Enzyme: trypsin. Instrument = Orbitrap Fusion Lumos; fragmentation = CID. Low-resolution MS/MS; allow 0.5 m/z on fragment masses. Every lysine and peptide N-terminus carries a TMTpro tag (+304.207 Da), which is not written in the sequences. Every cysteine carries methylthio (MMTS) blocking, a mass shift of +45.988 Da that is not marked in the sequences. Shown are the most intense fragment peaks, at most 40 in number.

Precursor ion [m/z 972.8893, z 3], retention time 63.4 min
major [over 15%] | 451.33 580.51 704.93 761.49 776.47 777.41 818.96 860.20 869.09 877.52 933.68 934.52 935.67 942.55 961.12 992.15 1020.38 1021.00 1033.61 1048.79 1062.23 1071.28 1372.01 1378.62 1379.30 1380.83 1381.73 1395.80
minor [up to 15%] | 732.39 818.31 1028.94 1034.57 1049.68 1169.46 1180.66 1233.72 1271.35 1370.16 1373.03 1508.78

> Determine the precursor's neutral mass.
The expression (m/z − 1.00728) × 3 evaluates to 2915.646 Da.

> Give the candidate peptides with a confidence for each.
AAVGEEKDINTFVGTPVEK, probability 99%

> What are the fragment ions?
y(1)	451.33
b(8)^2	704.93
b(5)	732.39
b(9)^2	761.49
y(4)	776.47
y(4)+i	777.41
b(10)^2	818.96
b(11)-H2O^2	860.20
b(11)^2	869.09
y(5)	877.52
b(12)-H2O^2	933.68
y(6)	934.52
y(6)+i	935.67
b(12)^2	942.55
b(13)^2	992.15
b(14)^2	1021.00
y(13)^2	1028.94
y(7)	1033.61
y(7)+i	1034.57
b(15)-H2O^2	1062.23
b(15)^2	1071.28
b(17)^2	1169.46
y(8)	1180.66
b(18)^2	1233.72
y(18)^2	1271.35
a(8)	1380.83
y(10)	1395.80
y(11)	1508.78